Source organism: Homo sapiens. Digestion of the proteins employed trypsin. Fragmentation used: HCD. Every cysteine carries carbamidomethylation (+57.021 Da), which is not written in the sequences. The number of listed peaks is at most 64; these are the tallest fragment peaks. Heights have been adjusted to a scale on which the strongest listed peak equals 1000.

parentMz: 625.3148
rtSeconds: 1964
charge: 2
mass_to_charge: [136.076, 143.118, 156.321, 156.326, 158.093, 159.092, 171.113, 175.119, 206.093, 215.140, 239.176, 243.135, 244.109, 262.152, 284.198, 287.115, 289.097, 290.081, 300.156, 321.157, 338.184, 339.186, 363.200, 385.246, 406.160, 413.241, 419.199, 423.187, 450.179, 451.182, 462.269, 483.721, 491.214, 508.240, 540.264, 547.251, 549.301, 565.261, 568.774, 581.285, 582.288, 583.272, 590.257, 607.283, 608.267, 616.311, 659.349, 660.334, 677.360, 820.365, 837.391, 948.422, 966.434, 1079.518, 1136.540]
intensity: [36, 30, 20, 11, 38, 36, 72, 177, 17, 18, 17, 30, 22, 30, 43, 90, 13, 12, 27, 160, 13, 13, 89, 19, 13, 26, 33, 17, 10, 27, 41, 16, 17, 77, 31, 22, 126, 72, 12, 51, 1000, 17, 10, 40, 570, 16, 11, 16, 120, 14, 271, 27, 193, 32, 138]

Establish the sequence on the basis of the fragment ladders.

With a charge of 2+, the precursor at m/z 625.3148 amounts to 1248.615 Da as a neutral molecule.

y ladder, starting at 19.018 for water plus a proton, read from the C-terminus:
y1 175.119: +156.101 = R
y2 262.152: +87.033 = S
y3 363.200: +101.048 = T
y4 462.269: +99.069 = V
y5 549.301: +87.032 = S
y6 677.360: +128.059 = Q
y7 837.391: +160.031 = C(+57.02)
y8 966.434: +129.043 = E
y9 1079.518: +113.084 = L/I
y10 1136.540: +57.022 = G
Difference between MH+ and the last y ion: 113.08 = L/I

The b ions, taken from the N-terminus, build up from a proton (1.007):
b2 171.113: +170.106 = tentatively A + V, or G + L/I, order unknown
b3 284.198: +113.085 = L/I
b4 413.241: +129.043 = E

For the matched peptide, IGLECQSVTSR, the calculated mass is 1248.613 Da. The ladders do not distinguish L from I.

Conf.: 99%
Fragment assignments: y7 at 837.391, y8 at 966.434, y1 at 175.119, y10 at 1136.540, y5 at 549.301, y6 at 677.360, y3 at 363.200, b2 at 171.113, b3 at 284.198, y4 at 462.269, y1-NH3 at 158.093, y7++ at 419.199, y9 at 1079.518, y9++ at 540.264, a2 at 143.118, y2 at 262.152, y8-H2O at 948.422, internal GLE at 300.156, b4 at 413.241, a4 at 385.246, y8++ at 483.721, precursor-H2O++ at 616.311, y6-NH3 at 660.334, y7-NH3 at 820.365, y6++ at 339.186, y10++ at 568.774, y6-H2O at 659.349